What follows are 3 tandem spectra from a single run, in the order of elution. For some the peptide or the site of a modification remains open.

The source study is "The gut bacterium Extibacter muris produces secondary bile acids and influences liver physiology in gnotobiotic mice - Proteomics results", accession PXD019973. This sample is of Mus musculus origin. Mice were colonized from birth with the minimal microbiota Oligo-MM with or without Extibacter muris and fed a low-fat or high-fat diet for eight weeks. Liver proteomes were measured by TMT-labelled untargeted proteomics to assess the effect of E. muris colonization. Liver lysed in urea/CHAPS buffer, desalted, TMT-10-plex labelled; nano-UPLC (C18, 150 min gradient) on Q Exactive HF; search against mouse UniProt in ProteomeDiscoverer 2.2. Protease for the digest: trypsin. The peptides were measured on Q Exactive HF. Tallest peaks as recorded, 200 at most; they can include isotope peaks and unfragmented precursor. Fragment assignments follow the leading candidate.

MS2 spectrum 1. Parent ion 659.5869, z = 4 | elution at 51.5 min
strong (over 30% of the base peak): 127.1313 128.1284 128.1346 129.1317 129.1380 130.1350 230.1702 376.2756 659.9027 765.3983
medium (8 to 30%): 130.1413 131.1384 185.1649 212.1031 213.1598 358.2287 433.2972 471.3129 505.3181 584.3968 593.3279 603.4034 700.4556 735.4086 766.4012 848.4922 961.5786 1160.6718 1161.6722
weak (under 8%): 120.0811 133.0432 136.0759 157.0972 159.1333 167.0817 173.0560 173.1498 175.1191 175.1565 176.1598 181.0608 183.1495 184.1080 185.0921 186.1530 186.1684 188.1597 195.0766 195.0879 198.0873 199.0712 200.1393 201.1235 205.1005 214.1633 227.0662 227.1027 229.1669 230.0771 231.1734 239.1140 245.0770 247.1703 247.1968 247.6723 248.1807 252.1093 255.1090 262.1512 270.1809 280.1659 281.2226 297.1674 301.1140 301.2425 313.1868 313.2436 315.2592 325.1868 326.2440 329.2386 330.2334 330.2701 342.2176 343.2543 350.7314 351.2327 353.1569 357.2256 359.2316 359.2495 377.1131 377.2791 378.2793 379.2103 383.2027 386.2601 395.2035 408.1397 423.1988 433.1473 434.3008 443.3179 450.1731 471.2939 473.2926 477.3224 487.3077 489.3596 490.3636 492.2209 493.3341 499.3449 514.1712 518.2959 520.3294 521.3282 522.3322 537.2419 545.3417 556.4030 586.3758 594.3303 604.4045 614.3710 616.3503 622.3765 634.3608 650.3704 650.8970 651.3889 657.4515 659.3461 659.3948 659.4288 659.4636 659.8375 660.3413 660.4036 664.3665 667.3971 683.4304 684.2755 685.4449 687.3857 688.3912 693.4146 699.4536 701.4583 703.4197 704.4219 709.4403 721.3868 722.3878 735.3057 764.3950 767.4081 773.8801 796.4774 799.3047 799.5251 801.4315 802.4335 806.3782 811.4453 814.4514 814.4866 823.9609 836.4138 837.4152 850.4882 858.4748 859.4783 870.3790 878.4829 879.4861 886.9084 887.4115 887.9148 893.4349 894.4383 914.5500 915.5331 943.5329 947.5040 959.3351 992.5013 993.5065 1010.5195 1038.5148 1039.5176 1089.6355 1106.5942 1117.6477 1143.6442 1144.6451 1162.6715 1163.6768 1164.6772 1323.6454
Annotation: 376.2756 = y_1 +K[TMT6plex] | 489.3596 = y_2 +I | 603.4034 = y_3 +N | 700.4556 = y_4 +P | 350.7314 = y_4^2+ | 799.5251 = y_5 +V | 914.5500 = y_6 +D | 521.3282 = b_2 +K[TMT6plex]Y | 650.3704 = b_3 +E | 765.3983 = b_4 +D | 383.2027 = b_4^2+ | 878.4829 = b_5 +I | 1038.5148 = b_6 +C[Carbamidomethyl] | 1323.6454 = b_9 +PST | 359.2495 = y_1-NH3 | 586.3758 = y_3-NH3 | 683.4304 = y_4-NH3 | 342.2176 = y_4-NH3^2+ | 330.2701 = a_1 | 493.3341 = a_2 | 622.3765 = a_3 | 850.4882 = a_5 | 1010.5195 = a_6 | 325.1868 = int PNI | 353.1569 = int THN | 377.1131 = int NM[Oxidation]D | 408.1397 = int YED | 423.1988 = int PSTH | 514.1712 = int HNM[Oxidation]D | 537.2419 = int PSTHN | 684.2755 = int PSTHNM[Oxidation] | 133.0432 = imm. C(cam) | 136.0759 = imm. Y | 230.1702 = intact tag | 127.1313 = tag reporter | 128.1284 = tag reporter | 128.1346 = tag reporter | 129.1317 = tag reporter | 129.1380 = tag reporter | 130.1350 = tag reporter | 130.1413 = tag reporter | 131.1384 = tag reporter | 231.1734 = intact tag isotope | 351.2327 = y_4^2+ isotope | 377.2791 = y_1 isotope | 378.2793 = y_1 2nd isotope | 490.3636 = y_2 isotope | 522.3322 = b_2 isotope | 604.4045 = y_3 isotope | 701.4583 = y_4 isotope | 766.4012 = b_4 isotope | 767.4081 = b_4 2nd isotope | 879.4861 = b_5 isotope | 1039.5176 = b_6 isotope
Match: K[TMT6plex]YEDIC[Carbamidomethyl]PSTHNM[Oxidation]DVPNIK[TMT6plex] (confidence 70%) / [TMT6plex]-KYEDIC[Carbamidomethyl]PSTHNM[Oxidation]DVPNIK[TMT6plex] (confidence 15%) / K[TMT6plex]YEDIC[Carbamidomethyl]P[Oxidation]STHNMDVPNIK[TMT6plex] (confidence 15%)

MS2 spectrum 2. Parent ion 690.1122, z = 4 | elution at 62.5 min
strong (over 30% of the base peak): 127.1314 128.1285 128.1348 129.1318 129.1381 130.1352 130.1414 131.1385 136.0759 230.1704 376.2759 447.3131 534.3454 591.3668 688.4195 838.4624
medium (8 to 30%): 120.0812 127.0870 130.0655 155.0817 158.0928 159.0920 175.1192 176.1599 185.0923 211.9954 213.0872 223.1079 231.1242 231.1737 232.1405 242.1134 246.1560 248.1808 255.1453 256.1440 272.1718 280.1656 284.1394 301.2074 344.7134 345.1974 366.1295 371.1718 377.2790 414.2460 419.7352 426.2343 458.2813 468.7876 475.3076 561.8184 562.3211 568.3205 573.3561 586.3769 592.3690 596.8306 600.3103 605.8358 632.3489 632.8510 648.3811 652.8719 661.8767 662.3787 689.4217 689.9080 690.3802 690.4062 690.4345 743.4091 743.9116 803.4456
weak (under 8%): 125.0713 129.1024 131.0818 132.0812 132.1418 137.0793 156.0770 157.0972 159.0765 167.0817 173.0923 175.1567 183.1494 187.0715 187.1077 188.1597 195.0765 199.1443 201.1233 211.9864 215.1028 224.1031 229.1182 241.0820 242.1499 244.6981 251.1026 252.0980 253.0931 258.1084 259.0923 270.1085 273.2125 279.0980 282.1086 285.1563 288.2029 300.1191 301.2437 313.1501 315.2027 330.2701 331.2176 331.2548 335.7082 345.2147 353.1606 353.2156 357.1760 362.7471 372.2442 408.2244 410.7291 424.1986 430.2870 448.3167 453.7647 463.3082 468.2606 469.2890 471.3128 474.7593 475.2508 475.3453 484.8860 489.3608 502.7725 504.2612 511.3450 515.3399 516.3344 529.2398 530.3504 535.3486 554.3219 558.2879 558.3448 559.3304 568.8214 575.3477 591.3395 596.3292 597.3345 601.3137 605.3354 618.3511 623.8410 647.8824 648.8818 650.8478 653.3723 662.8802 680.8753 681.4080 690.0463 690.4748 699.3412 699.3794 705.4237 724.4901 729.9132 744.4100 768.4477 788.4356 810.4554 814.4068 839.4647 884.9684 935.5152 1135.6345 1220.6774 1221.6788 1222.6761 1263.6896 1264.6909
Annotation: 376.2759 = y_1 +K[TMT6plex] | 447.3131 = y_2 +A | 534.3454 = y_3 +S | 591.3668 = y_4 +G | 688.4195 = y_5 +P | 344.7134 = y_5^2+ | 803.4456 = y_6 +D | 229.1182 = b_2 +DI | 586.3769 = b_3 +K[TMT6plex] | 838.4624 = b_5 +HD | 419.7352 = b_5^2+ | 935.5152 = b_6 +P | 468.2606 = b_6^2+ | 1135.6345 = b_8 +SL | 568.3205 = b_8^2+ | 1263.6896 = b_9 +Q | 632.3489 = b_9^2+ | 680.8753 = b_10^2+ +P | 430.2870 = y_2-NH3 | 516.3344 = y_3-H2O | 573.3561 = y_4-H2O | 335.7082 = y_5-H2O^2+ | 705.4237 = b_4-H2O | 353.2156 = b_4-H2O^2+ | 410.7291 = b_5-H2O^2+ | 502.7725 = b_7-H2O^2+ | 623.8410 = b_9-NH3^2+ | 201.1233 = a_2 | 127.0870 = int PG-CO | 131.0818 = int SA-CO | 155.0817 = int PG | 157.0972 = int PS-CO | 159.0765 = int SA | 167.0817 = int PS-H2O | 185.0923 = int PS | 213.0872 = int DP | 223.1079 = int SY-CO | 224.1031 = int PGS-H2O | 242.1134 = int PGS | 242.1499 = int LQ | 251.1026 = int SY | 253.0931 = int HD | 256.1440 = int PW-CO | 270.1085 = int DPG | 279.0980 = int YD | 282.1086 = int DPS-H2O | 284.1394 = int PW | 300.1191 = int DPS | 313.1501 = int PGSA | 353.1606 = int PWS-H2O | 366.1295 = int SYD | 371.1718 = int PWS | 426.2343 = int PSLQ | 529.2398 = int PWSAS | 136.0759 = imm. Y | 159.0920 = imm. W | 230.1704 = intact tag | 127.1314 = tag reporter | 128.1285 = tag reporter | 128.1348 = tag reporter | 129.1318 = tag reporter | 129.1381 = tag reporter | 130.1352 = tag reporter | 130.1414 = tag reporter | 131.1385 = tag reporter | 132.1418 = tag reporter isotope | 137.0793 = imm. Y isotope | 231.1737 = intact tag isotope | 345.2147 = y_5^2+ isotope | 377.2790 = y_1 isotope | 448.3167 = y_2 isotope | 535.3486 = y_3 isotope | 568.8214 = b_8^2+ isotope | 592.3690 = y_4 isotope | 632.8510 = b_9^2+ isotope | 689.4217 = y_5 isotope | 839.4647 = b_5 isotope | 1264.6909 = b_9 isotope
Match: DIK[TMT6plex]HDPSLQPWSASYDPGSAK[TMT6plex] (confidence 99%)
Bonds covered: 13 of 20 | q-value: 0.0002 | Source protein: Carbonic anhydrase 3 (Ca3, P16015) | Location: 37-57

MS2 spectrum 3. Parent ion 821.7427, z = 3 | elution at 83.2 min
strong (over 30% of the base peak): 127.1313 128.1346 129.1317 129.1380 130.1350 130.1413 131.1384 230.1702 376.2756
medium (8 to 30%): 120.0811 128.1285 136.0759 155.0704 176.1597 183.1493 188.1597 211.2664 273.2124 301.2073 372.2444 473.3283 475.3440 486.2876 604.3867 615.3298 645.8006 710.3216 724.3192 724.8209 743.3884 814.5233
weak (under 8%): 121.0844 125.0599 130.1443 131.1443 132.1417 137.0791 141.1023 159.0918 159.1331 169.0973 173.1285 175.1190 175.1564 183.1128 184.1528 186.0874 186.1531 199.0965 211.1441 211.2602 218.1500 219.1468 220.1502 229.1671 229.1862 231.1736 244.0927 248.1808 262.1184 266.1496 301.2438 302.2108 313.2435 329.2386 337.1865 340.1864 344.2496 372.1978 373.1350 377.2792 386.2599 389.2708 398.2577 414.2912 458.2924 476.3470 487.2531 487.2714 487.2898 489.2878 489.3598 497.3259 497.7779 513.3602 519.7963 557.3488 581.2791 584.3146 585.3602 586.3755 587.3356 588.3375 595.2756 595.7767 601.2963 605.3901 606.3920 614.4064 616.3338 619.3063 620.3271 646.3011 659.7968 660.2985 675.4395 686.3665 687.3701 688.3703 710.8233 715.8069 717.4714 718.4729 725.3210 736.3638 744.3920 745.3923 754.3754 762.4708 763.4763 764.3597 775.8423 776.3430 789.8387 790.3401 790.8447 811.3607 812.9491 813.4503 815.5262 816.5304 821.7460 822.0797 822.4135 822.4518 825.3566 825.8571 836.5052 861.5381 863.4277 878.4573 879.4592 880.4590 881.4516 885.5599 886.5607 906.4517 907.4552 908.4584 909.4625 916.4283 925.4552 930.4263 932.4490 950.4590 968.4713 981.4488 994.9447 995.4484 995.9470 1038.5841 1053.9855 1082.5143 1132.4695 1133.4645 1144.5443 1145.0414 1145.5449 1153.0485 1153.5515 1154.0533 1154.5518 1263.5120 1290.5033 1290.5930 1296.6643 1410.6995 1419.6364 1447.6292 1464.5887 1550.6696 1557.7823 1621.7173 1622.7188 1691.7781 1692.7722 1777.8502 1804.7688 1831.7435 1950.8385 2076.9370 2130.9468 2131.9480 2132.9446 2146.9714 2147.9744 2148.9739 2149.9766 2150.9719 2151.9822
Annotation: -
Match: unidentified